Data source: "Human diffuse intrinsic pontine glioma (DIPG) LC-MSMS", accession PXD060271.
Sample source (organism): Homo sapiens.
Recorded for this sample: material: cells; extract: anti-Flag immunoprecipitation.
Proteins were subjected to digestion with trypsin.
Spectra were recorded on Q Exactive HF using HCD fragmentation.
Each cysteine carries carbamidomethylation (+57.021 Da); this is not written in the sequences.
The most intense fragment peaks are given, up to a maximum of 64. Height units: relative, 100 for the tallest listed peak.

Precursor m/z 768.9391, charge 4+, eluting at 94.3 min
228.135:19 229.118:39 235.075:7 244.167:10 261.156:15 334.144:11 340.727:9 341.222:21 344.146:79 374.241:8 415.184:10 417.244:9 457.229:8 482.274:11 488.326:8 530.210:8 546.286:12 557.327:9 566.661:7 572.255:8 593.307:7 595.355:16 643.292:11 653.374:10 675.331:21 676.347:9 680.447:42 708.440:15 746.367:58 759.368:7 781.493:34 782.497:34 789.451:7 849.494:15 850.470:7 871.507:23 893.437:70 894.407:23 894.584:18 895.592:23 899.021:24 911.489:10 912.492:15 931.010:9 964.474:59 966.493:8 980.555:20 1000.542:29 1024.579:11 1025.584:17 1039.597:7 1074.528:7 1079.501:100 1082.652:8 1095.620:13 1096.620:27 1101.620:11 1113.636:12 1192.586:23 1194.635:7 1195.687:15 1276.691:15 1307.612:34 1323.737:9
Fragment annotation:
- y2+, 244.167
- y4+, 482.274
- y5+, 595.355
- y6+, 708.440
- y7+, 871.507
- y8+, 1000.542
- y9+, 1113.636
- y9++, 557.327
- y10+, 1276.691
- b2+, 228.135
- b3+, 341.222
- b5+, 593.307
- b15++, 849.494
- b15+++, 566.661
- b16++, 899.021
- b17++, 980.555
- b19++, 1101.620
- y9-H2O+, 1095.620
- y9-NH3+, 1096.620
- b6-H2O+, 676.347
Interpretation: VQIHDTRPVKPELALVYIEYLLTHPK
Conf.: high
Explained intensity: 25% | Cleavages seen: 12 of 25 | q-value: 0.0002 | Source protein: Condensin-2 complex subunit G2 (NCAPG2, Q86XI2) | Location: 747-772 | Organism: Homo sapiens | Precursor neutral mass: 3071.727 Da